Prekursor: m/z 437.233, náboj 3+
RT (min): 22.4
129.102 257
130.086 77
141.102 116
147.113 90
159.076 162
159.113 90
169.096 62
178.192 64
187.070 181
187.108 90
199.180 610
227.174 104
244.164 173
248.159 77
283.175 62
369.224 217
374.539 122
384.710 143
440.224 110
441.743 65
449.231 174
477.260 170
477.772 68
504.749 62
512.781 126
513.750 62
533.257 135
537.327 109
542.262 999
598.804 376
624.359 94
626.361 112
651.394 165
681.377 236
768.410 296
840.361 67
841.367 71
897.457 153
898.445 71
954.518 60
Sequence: IIGEESGSHRPK
Conf.: very high
Other candidates: none
Modified residues: none
Intensity explained: 71%
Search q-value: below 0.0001
Protein's organism: Homo sapiens
Observed mass: 1308.677 Da
Order not fixed by the main ion series: H9-R10
Fragment assignments:
  129.102 y1-H2O
  130.086 y1-NH3
  147.113 y1
  159.076 int. GE-CO
  187.070 int. GE
  199.180 a2
  227.174 b2
  244.164 y2
  384.710 y7²⁺
  440.224 y8-H2O²⁺
  449.231 y8²⁺
  504.749 y9-H2O²⁺
  513.750 y9²⁺
  533.257 y10-H2O²⁺
  537.327 y4
  542.262 y10²⁺
  598.804 y11²⁺
  624.359 y5
  681.377 y6
  768.410 y7
  897.457 y8

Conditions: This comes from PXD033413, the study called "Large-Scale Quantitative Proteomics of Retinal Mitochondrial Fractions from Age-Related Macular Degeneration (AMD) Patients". This one is from Homo sapiens. Sample conditions: material: retinal pigment epithelium, organelle-enriched fraction; clinical group: no AMD (Minnesota Grading System stage 1). enzyme=trypsin. Acquisition instrument: Orbitrap Fusion Lumos.